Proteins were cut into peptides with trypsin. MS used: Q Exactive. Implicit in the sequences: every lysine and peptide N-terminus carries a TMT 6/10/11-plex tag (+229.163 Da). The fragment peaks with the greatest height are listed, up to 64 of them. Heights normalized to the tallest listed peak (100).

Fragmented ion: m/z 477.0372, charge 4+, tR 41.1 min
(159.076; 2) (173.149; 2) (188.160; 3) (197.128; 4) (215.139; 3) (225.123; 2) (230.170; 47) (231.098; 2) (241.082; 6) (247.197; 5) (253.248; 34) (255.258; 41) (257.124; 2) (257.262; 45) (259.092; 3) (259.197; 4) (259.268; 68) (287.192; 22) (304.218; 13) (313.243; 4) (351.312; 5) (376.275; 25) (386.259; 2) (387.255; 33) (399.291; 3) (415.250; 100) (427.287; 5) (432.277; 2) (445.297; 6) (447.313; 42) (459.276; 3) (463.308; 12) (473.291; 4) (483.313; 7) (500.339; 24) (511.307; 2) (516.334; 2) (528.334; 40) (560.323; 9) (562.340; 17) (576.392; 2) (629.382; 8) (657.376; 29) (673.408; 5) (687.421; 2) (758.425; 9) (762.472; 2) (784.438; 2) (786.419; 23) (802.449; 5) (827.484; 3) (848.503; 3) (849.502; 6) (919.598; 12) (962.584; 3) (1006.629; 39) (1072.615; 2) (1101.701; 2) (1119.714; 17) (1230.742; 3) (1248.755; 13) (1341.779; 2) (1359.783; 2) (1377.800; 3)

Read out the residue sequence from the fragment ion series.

Charge 4+ and m/z 477.0372 put the neutral mass of the precursor at 1904.120 Da.

y series | from C-terminus | start H2O + H+ (19.018):
y1 376.275: +357.257 = K(+229.16)
y2 447.313: +71.038 = A
y3 562.340: +115.027 = maybe D
y4 919.598: +357.258 = K(+229.16)
y5 1006.629: +87.031 = S
y6 1119.714: +113.085 = L/I
y7 1248.755: +129.041 = E
y8 1377.800: +129.045 = E
Difference between MH+ and the last y ion: 527.33 = a stretch of undetermined residues

Start at 1.007 (a proton) and follow the b series from the N-terminus:
b1 287.192: +286.185 = G with the terminal +229.16
b2 415.250: +128.058 = Q
b3 528.334: +113.084 = L/I
b4 657.376: +129.042 = E
b5 786.419: +129.043 = E

Combined: GQLEELSK<gap 115.027>AK. These steps give only the mass of each gap. Read L as L or I.

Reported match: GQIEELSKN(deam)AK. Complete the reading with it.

The gap of 115.027 is N(deam), calculated 115.027.
The whole peptide comes to 1904.119 Da, against 1904.120 measured.

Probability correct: 0.99
Fragment annotation: y1 (376.275); y2 (447.313); y3 (562.340); y4 (919.598); y5 (1006.629); y6 (1119.714); y7 (1248.755); y8 (1377.800); b1 (287.192); b2 (415.250); b3 (528.334); b4 (657.376); b5 (786.419); y6-H2O (1101.701); y7-H2O (1230.742); y8-H2O (1359.783); b3-NH3 (511.307); a1 (259.197); a2 (387.255); a3 (500.339); a4 (629.382); a5 (758.425); int EE-CO (231.098); int EE-H2O (241.082); int EE (259.092); int SK-H2O (427.287); int SK (445.297); int KN(deam) (473.291); int SKN(deam) (560.323); int LSKN(deam) (673.408); int ELSK (687.421); whole tag (230.170)